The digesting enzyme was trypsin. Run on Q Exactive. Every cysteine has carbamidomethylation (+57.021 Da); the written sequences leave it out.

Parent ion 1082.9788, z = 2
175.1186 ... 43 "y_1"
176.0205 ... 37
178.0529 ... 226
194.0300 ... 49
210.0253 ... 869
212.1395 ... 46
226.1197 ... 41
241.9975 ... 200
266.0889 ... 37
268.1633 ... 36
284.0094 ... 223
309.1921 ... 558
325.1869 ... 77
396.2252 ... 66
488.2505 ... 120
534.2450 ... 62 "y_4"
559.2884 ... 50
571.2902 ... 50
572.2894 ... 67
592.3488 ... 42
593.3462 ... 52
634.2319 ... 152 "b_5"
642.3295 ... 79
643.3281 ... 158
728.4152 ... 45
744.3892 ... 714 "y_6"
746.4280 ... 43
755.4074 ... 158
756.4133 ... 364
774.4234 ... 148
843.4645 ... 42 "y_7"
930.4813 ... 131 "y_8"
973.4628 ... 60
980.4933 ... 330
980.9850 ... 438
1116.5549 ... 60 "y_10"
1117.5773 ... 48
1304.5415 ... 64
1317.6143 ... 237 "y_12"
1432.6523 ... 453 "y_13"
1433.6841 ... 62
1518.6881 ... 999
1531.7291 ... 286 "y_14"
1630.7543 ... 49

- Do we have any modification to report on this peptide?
  No, nothing to report.

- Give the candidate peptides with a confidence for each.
  MCENVVDSNGESVPLTEER, very high, 99%

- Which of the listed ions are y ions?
  y1, y4, y6, y7, y8, y10, y12, y13 and y14.

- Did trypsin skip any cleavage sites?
  No, none.

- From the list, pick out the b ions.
  b5.

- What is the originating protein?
  Calcium-transporting ATPase 4, plasma membrane-type (ACA4, O22218), residues 584 to 602 (not unique: other genes encoding it, 4).